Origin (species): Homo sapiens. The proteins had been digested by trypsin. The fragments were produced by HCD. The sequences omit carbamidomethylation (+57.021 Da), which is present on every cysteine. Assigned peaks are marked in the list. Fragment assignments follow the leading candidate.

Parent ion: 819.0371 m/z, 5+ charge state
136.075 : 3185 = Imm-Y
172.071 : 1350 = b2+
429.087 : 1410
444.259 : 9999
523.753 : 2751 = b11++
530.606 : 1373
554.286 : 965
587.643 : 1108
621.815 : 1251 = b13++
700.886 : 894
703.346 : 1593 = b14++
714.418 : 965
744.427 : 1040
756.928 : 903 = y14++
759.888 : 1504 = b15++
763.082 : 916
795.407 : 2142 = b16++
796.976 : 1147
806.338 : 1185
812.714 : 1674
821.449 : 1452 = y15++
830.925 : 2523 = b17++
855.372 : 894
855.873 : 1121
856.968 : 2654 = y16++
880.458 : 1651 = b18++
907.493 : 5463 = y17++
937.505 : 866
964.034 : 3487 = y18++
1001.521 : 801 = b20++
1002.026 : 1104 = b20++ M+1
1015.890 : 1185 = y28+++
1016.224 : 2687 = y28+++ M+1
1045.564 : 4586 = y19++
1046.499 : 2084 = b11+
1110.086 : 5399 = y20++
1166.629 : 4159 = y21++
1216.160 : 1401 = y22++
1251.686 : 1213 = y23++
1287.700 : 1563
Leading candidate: GNYAERVGAGAPVYLAAVLEYLTAEILELAGNAARDNKK, 90%
PTMs: none | Formula: C182H292N50O57 | Intensity explained: 68% | Observed mass: 4090.149 Da